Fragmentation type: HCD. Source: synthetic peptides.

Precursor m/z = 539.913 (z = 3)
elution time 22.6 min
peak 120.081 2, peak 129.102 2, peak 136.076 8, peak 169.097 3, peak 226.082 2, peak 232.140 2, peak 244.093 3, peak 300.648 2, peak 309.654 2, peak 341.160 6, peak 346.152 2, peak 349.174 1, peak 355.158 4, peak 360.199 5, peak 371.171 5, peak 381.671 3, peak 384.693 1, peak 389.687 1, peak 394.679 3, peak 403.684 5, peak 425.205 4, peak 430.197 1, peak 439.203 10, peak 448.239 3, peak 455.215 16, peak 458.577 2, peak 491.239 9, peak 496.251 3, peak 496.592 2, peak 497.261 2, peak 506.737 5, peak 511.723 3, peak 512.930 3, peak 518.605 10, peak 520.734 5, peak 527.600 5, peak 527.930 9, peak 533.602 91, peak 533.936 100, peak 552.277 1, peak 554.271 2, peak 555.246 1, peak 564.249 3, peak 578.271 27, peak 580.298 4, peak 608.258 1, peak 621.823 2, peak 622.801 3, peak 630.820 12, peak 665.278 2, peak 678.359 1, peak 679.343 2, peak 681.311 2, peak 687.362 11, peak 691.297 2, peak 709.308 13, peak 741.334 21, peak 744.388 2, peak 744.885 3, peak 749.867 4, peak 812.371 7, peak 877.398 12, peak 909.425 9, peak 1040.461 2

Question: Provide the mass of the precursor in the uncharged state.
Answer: 1616.717 Da, obtained as 3 × (m/z − 1.00728).

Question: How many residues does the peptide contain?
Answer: 14 residues.

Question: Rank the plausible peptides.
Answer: FGRSC(cam)TPAYSMQGR (confidence 0.99)

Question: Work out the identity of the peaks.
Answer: 232.14 (y2 +GR) | 360.20 (y3 +Q) | 491.24 (y4 +M) | 578.27 (y5 +S) | 741.33 (y6 +Y) | 371.17 (y6++) | 812.37 (y7 +A) | 909.43 (y8 +P) | 455.22 (y8++) | 608.26 (b5) | 709.31 (b6 +T) | 355.16 (b6++) | 403.68 (b7++ +P) | 877.40 (b8 +A) | 439.20 (b8++) | 1040.46 (b9 +Y) | 520.73 (b9++) | 564.25 (b10++ +S) | 691.30 (b6-H2O) | 346.15 (b6-H2O++) | 394.68 (b7-H2O++) | 430.20 (b8-H2O++) | 555.25 (b10-H2O++) | 681.31 (a6) | 120.08 (imm F) | 136.08 (imm Y)